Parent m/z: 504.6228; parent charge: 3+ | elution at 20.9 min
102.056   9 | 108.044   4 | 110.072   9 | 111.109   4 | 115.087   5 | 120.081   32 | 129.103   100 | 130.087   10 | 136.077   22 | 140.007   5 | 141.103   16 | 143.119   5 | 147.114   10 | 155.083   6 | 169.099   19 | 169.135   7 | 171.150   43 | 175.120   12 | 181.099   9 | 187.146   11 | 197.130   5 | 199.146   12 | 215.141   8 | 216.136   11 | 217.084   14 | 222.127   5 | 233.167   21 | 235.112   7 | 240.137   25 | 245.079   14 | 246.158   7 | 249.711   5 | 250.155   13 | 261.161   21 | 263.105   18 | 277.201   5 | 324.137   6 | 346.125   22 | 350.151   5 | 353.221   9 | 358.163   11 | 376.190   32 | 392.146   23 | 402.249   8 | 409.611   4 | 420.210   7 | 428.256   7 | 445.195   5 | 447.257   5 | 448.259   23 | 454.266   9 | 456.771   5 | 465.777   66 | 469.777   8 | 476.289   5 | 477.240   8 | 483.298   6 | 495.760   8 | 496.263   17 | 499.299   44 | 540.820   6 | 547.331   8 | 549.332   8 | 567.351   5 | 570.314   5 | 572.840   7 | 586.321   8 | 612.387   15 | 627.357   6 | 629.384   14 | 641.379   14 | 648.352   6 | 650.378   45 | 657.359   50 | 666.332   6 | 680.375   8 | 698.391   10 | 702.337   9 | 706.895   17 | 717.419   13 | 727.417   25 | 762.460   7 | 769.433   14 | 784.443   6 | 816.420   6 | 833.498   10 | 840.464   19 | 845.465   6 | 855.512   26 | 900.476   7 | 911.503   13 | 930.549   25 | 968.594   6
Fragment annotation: y1 +R at 175.120, y2 +A at 246.158, y4 +GV at 402.249, y5 +P at 499.299, y5^2 at 250.155, y6 +I at 612.387, y7 +D at 727.417, y8 +K at 855.512, y8^2 at 428.256, y9 +I at 968.594, y12^2 +SEE at 657.359, y13^2 +V at 706.895, b2 +VV at 199.146, b8 at 900.476, y9-17^2 at 476.289, y12-18^2 at 648.352, y13-17^2 at 698.391, a2 at 171.150, internal SEE at 346.125, internal VSEE at 445.195, internal KDIP at 454.266, imm(E) at 102.056
Matches:
* VVSEEIKDIPGVAR [99%]
Mods: none; Chemical formula: C66H114N18O22; Calculated monoisotopic mass: 1510.8355 Da; Mass error: +7.3 ppm; Share of listed intensity explained: 27%; Bonds covered: 10 of 13; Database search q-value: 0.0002; Measured neutral mass: 1510.847 Da; Stretches of unproven order: S3-E5, G11-V12

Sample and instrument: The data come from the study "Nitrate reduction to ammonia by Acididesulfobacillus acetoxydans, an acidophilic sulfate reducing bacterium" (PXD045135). Species of origin: Acididesulfobacillus acetoxydans. Sample conditions: strain: DSM 29876; material: cells; medium: anoxic basal medium with glycerol and yeast extract; time: mid-exponential phase; treatment: sulfate as electron acceptor (20 mM sulfate). Proteolysis was carried out with trypsin. Recorded with HCD fragmentation (instrument: Orbitrap Exploris 480).